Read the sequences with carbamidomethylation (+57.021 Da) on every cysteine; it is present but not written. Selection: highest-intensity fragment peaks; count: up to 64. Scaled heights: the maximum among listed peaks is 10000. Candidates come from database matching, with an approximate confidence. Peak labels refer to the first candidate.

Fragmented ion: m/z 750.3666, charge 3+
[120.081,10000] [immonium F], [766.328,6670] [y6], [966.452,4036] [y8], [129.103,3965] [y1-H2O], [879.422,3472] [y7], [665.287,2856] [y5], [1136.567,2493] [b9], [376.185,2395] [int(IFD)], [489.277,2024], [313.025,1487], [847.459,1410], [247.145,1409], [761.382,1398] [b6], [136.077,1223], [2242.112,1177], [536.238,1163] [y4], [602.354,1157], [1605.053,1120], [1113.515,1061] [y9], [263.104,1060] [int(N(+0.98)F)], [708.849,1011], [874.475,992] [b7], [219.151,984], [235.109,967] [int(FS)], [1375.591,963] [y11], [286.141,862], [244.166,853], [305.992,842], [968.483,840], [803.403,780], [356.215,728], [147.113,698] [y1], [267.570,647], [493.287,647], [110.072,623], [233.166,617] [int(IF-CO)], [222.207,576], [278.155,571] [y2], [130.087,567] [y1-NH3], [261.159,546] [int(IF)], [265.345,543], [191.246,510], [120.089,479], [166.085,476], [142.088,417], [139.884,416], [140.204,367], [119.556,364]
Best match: IKEN(+0.98)FQIFDFSLTEEEMK, low, 55%; alternatively IKENFQ(+0.98)IFDFSLTEEEMK, low, 45%
Same sequence; the site is what is uncertain.
Protein: Aldo-keto reductase family 1 member D1 (AKR1D1, P51857) | Protein positions: 280-297 | Species: Homo sapiens | Neutral mass: 2248.078 Da

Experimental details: The sample analysed here came from Homo sapiens. Protein digestion was performed with trypsin. Fragmentation method: HCD.